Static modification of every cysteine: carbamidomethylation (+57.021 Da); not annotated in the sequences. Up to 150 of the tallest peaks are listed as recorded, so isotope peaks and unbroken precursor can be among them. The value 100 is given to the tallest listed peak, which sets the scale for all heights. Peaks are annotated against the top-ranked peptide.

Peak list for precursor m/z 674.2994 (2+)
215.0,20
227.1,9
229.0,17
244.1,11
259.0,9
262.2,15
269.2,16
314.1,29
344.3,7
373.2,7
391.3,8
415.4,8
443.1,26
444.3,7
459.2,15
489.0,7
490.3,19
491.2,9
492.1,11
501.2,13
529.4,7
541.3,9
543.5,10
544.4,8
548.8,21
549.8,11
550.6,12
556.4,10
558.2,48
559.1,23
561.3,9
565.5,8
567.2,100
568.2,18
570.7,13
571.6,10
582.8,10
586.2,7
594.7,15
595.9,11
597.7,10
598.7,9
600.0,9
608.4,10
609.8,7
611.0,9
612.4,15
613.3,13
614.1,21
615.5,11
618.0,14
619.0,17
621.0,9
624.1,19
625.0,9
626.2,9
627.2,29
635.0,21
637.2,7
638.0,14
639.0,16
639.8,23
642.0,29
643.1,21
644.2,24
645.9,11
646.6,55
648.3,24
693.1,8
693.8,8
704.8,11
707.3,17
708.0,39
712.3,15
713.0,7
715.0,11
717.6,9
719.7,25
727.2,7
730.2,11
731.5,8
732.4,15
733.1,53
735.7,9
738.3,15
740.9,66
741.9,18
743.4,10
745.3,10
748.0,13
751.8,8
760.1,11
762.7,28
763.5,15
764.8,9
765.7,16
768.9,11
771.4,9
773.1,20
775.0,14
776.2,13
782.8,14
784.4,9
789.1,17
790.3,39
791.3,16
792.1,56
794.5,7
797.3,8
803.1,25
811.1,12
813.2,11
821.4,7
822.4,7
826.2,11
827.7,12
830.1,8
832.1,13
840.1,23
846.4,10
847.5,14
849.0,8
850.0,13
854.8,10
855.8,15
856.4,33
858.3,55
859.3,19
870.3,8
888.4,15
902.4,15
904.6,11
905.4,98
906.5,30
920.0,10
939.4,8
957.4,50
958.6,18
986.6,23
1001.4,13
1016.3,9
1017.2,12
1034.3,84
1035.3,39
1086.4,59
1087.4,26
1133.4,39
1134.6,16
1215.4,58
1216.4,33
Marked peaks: y2 +EN 262.2, y4 +VE 490.3, y7 +DGK 790.3, y8 +D 905.4, y9 +E 1034.3, y10 +V 1133.4, y10(2+) 567.2, b2 +DV 215.0, b3 +V 314.1, b4 +E 443.1, b5 +D 558.2, b7 +DG 730.2, b8 +K 858.3, b9 +V 957.4, b10 +E 1086.4, b11 +E 1215.4, y3-18 373.2, b9-18 939.4, b4 isotope 444.3, b5 isotope 559.1, y7 isotope 791.3, b8 isotope 859.3, y8 isotope 906.5, b9 isotope 958.6, y9 isotope 1035.3, b10 isotope 1087.4, y10 isotope 1134.6, b11 isotope 1216.4
Candidate peptides:
- DVVEDDGKVEEN, probability 0.95
Modifications: none
Formula: C54H86N14O26
Monoisotopic mass: 1346.5838 Da
Mass error: +0.4 ppm
Bond coverage: 9 of 11
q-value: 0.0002
Protein's organism: Schizosaccharomyces pombe
Order not shown by the fragments: D1-V2, D6-G7

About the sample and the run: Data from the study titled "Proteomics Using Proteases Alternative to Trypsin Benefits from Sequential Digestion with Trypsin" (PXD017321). Sampled organism(s): Schizosaccharomyces pombe OY26. Experimental condition: strain: oy26; material: whole cell lysate; extract: in-gel digest with AspN. The digest was prepared with Asp-N. Instrument: LTQ Orbitrap Elite; fragmentation: CID. The fragment scans are low resolution (about ±0.5 m/z).